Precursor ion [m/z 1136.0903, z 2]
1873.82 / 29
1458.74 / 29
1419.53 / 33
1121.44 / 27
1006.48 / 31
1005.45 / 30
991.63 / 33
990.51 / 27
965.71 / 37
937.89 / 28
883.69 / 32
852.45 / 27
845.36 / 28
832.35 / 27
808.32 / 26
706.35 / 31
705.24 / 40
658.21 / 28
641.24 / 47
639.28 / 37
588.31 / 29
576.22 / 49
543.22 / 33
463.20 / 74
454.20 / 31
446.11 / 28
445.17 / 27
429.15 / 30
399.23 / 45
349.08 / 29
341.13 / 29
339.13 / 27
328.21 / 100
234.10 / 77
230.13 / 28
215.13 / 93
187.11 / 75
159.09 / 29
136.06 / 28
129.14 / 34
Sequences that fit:
#1 TILAPIKDWLDNWEINDSK, 0.99
Calculated monoisotopic mass: 2270.1583 Da
Explained intensity: 54%
Bonds covered: 11 of 18
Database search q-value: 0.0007
Source protein: Mo-dependent nitrogenase-like (Tery_4114, Q10XA2)
Residues: 157-175
Neutral mass: 2270.166 Da
Peak assignments: 234.10 [y2] | 349.08 [y3] | 463.20 [y4] | 576.22 [y5] | 705.24 [y6] | 1005.45 [y8] | 1419.53 [y11] | 832.35 [y13++] | 215.13 [b2] | 328.21 [b3] | 399.23 [b4] | 852.45 [b8] | 129.14 [y1-H2O] | 445.17 [y4-H2O] | 446.11 [y4-NH3] | 187.11 [a2] | 159.09 [immonium W]

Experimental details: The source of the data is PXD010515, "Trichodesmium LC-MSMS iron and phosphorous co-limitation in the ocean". Taxon: Trichodesmium erythraeum IMS101. The protease used was trypsin. The spectra were recorded on Orbitrap Fusion. Expect fragment mass errors of up to 0.5 m/z.